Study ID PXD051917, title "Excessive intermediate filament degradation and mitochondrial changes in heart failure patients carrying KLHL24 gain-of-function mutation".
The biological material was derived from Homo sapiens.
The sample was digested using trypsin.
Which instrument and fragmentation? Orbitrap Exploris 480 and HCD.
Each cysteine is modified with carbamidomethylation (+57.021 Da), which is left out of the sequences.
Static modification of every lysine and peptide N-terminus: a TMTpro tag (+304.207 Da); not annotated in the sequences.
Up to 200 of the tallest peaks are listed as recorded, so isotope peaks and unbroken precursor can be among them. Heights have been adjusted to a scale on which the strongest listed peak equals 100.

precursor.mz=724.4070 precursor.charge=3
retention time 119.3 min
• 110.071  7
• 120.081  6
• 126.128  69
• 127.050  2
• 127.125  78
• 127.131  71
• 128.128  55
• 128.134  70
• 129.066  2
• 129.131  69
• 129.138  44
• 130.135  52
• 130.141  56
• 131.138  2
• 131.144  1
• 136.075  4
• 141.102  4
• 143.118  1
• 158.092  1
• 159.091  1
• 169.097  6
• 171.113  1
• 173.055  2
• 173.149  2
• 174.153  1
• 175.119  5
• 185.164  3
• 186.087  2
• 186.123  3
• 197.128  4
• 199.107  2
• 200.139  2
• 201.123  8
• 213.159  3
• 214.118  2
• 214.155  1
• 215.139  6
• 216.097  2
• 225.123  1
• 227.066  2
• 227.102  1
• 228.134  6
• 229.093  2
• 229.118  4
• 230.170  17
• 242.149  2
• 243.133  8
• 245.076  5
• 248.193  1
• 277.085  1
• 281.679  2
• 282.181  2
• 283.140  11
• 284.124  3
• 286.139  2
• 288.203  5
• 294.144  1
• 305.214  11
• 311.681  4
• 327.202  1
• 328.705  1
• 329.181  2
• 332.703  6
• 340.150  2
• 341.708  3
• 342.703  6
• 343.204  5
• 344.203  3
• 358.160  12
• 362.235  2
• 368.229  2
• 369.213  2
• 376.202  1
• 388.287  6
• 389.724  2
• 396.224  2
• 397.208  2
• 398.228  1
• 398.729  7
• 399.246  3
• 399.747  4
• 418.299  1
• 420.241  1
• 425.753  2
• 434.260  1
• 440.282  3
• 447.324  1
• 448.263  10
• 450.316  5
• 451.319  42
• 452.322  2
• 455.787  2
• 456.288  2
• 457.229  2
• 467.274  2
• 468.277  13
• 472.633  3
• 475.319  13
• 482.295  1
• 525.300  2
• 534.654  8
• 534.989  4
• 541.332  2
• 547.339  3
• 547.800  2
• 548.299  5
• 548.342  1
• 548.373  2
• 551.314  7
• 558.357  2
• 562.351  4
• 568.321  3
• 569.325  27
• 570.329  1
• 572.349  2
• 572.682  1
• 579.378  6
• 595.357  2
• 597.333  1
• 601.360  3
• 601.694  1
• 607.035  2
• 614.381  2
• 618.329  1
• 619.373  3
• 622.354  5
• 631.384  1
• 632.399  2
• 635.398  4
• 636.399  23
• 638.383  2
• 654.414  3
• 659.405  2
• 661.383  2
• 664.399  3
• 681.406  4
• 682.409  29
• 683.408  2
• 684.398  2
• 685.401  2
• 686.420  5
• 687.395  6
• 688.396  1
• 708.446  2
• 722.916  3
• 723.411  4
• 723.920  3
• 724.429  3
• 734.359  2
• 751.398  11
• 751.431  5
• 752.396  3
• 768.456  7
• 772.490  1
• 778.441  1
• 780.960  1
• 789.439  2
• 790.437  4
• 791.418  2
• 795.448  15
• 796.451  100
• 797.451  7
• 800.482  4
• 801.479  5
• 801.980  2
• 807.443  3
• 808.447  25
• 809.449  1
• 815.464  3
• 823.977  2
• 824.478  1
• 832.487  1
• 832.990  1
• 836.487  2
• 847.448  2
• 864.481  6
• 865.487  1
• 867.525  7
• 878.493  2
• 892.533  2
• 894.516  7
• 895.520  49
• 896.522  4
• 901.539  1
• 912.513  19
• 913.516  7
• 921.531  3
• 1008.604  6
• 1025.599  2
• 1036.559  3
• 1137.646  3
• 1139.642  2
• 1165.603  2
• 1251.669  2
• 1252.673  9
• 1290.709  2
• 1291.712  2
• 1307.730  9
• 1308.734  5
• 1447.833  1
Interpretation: GLM(ox)EIPANLPEGIVEIR
Confidence in the match: 90%
Lower-ranked matches: none
Modified residues: oxidation on M3
Elemental formula: C90[13C]7H164N22[15N]2O29S
Calculated mass: 2170.1992 Da
Precursor error: -0.0 ppm
Share of listed intensity explained: 47%
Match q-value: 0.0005
Precursor neutral mass: 2170.199 Da
Peak labels: reporter at 127.125, reporter at 127.131, reporter at 128.134, reporter at 129.131, reporter at 126.128, reporter at 130.141, reporter at 128.128, reporter at 130.135, reporter at 129.138, y8 at 912.513, b2 at 475.319, cleaved tag at 305.214, b4 at 751.398, y12 at 1307.730, y8 13C at 913.516, b5 at 864.481, b4-CH4SO at 687.395, y12 13C at 1308.734, y6 at 686.420, b3 at 622.354, y2 at 288.203, y1 at 175.119, b5-CH4SO at 800.482, b4 13C at 752.396, y7 at 815.464, y10 at 1139.642, a5 at 836.487, reporter at 131.138, y9 at 1025.599, b3-CH4SO at 558.357, y12-NH3 13C at 1291.712, b1 at 362.235, y12-NH3 at 1290.709, b5 13C at 865.487, a2 at 447.324, reporter at 131.144, b4-CH4SO 13C at 688.396, y1-NH3 at 158.092, y11-NH3(2+) at 597.333
Further peaks fit a co-eluting peptide: YTLNVLEDLGDGQK, charge 3, m/z 725.07; its peaks: y1 at 451.319, b2 at 569.325, y2 at 579.378, y3 at 636.399, b3 at 682.409, y4 at 751.431, b4 at 796.451, y5 at 808.447, b5 at 895.520, y6 at 921.531, b6 at 1008.604, y7 at 1036.559, b7 at 1137.646, y8 at 1165.603, b8 at 1252.673